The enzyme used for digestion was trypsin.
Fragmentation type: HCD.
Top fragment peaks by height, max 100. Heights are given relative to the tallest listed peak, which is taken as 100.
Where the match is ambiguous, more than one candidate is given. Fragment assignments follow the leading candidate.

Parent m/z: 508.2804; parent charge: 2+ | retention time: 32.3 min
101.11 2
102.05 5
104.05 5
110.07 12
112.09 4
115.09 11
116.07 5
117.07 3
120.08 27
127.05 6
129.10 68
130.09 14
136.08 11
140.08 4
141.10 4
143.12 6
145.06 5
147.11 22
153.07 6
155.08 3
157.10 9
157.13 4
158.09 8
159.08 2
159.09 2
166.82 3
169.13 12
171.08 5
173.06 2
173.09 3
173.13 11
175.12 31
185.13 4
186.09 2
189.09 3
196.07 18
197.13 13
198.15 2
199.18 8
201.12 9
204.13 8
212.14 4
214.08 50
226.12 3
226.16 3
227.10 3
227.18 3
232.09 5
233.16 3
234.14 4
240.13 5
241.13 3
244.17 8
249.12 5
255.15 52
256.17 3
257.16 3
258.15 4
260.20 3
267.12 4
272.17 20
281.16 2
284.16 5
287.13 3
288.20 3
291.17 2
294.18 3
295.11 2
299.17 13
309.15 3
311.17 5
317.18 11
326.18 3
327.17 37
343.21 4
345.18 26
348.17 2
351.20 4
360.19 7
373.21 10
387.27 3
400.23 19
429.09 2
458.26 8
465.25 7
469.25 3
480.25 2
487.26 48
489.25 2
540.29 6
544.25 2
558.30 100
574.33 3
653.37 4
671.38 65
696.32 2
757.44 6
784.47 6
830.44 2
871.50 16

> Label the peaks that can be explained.
175.12 y1, 272.17 y2, 343.21 y3, 400.23 y4, 487.26 y5, 558.30 y6, 671.38 y7, 784.47 y8, 871.50 y9, 145.06 b1, 232.09 b2, 345.18 b3, 458.26 b4, 158.09 y1-NH3, 255.15 y2-NH3, 326.18 y3-NH3, 469.25 y5-H2O, 540.29 y6-H2O, 653.37 y7-H2O, 214.08 b2-H2O, 327.17 b3-H2O, 117.07 a1, 317.18 a3, 157.13 LA-CO internal, 159.08 AS internal, 173.13 SL-CO internal, 185.13 LA internal, 199.18 LL-CO internal, 201.12 SL internal, 226.12 GAP internal, 227.18 LL internal, 287.13 ASGA internal, 112.09 imm R-NH3

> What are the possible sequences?
[Carbamyl]-TSLLASGAPR
Match probability: 0.99
Close rivals: nothing close

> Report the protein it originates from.
Integrin alpha-L (ITGAL, P20701), residues 417 to 426.

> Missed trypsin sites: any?
No missed sites.

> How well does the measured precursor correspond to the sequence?
The error is +0.4 ppm, given a calculated m/z of 508.2802.

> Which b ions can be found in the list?
b1, b2, b3 and b4.